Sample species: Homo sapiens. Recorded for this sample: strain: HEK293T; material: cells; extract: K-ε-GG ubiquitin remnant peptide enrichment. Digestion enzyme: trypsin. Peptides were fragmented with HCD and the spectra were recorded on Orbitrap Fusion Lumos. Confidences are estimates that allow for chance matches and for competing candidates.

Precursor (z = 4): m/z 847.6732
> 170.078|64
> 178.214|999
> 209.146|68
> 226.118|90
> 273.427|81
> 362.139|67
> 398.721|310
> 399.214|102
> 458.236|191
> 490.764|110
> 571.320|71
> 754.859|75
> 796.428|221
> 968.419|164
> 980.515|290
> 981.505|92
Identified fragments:
458.236 y4
571.320 y5
796.428 y7
398.721 y7²⁺
980.515 y9
490.764 y9²⁺
968.419 b8
226.118 internal-PQ
Potential peptides:
* FPYESWGTPFQQLK[GG]QVVEEPSPQLPADR - 60%
Measured neutral mass: 3386.664 Da